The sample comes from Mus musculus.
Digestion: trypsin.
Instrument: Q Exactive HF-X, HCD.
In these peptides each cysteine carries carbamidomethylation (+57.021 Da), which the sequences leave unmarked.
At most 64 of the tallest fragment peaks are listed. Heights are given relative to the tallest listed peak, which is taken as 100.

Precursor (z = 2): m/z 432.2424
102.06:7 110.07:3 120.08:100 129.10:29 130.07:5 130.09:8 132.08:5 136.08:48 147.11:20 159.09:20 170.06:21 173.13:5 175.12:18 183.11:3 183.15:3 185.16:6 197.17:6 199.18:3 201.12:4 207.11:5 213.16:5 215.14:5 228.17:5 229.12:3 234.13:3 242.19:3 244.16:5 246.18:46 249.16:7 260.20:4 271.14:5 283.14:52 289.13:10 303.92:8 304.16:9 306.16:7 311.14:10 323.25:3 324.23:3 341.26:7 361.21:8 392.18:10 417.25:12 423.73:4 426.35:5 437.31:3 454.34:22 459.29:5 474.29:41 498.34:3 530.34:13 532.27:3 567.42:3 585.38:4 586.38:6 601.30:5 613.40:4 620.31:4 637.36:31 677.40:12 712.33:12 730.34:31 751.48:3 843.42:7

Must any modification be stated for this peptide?
No, none to report.

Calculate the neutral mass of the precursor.
862.470 Da, which is the difference m/z − 1.00728 multiplied by 2.

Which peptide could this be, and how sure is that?
- WFAAQLK - 0.99

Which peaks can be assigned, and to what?
120.08 [immonium F], 129.10 [y1-H2O+], 130.09 [y1-NH3+], 147.11 [y1+], 159.09 [immonium W], 242.19 [y2-H2O+], 260.20 [y2+], 271.14 [internal-AAQ], 306.16 [a2+], 423.73 [prec-NH3++], 459.29 [y4+], 530.34 [y5+], 677.40 [y6+]

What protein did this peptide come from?
Kelch domain-containing protein 4 (Klhdc4, Q921I2), residues 342 to 348.

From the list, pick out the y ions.
y1, y2, y4, y5 and y6.